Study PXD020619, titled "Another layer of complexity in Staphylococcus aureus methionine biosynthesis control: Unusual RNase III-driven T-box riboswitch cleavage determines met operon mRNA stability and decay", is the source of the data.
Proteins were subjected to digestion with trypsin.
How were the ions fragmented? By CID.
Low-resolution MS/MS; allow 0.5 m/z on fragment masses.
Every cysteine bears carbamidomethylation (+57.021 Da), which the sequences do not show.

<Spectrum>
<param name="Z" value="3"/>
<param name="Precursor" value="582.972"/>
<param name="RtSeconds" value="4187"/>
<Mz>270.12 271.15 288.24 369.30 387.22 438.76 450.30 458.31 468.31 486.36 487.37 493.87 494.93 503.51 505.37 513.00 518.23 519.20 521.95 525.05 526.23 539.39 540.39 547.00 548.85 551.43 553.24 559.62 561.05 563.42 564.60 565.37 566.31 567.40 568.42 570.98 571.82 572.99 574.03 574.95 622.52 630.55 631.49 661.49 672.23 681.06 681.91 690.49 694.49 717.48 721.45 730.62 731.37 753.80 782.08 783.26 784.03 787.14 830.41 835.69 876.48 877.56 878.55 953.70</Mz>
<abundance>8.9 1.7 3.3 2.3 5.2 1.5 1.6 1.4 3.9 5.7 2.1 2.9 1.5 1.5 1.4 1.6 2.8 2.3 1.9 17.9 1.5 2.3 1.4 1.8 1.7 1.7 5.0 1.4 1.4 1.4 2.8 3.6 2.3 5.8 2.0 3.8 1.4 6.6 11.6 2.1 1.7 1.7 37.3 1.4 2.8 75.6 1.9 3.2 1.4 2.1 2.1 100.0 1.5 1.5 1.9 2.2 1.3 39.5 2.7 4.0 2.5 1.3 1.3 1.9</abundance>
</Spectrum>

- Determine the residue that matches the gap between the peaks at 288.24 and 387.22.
  Spacing 98.98 -> valine (V), residue mass 99.07.

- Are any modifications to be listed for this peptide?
  No modifications to list.

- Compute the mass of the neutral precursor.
  Evaluating 3 × (m/z − 1.00728) gives 1745.894 Da.

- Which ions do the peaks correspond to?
  690.49 is y7 | 876.48 is y8 +W | 553.24 is y10²⁺ +TQ | 631.49 is y12²⁺ +VG | 681.06 is y13²⁺ +V | 730.62 is y14²⁺ +V | 787.14 is y15²⁺ +I | 525.05 is y15³⁺ | 830.41 is y16²⁺ +S | 288.24 is b3 +SSI | 387.22 is b4 +V | 486.36 is b5 +V | 721.45 is y14-H2O²⁺ | 270.12 is b3-H2O | 468.31 is b5-H2O | 567.40 is b6-H2O | 487.37 is b5 M+1 | 568.42 is b6-H2O M+1 | 877.56 is y8 M+1

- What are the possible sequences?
  1. SSIVVVGTQWGDEGKGK - 99%